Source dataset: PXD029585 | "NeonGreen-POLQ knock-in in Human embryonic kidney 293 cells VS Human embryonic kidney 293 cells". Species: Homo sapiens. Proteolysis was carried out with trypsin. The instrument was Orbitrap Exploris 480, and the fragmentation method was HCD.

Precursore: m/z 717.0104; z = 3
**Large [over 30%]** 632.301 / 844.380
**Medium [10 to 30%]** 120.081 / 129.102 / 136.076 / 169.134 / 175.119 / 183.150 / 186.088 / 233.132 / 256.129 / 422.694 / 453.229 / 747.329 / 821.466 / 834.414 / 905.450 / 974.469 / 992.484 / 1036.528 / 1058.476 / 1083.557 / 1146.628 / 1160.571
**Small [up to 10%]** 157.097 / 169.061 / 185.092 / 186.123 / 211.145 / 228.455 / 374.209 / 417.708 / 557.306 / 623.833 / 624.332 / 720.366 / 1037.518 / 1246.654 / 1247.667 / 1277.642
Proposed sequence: ALRTDYNASVS(fo)VPDSSGPER
P(correct): 0.80
Fragment ions: 844.38 [y8]; 632.30 [y6]; 1058.48 [y10]; 834.41 [b7]; 974.47 [b9-H2O]; 905.45 [b8]; 136.08 [imm(Y)]; 175.12 [y1]; 992.48 [b9]; 422.69 [y8^2]; 747.33 [y7]; 186.09 [NA internal]; 453.23 [b8^2]; 720.37 [b6]; 417.71 [b7^2]; 557.31 [b5]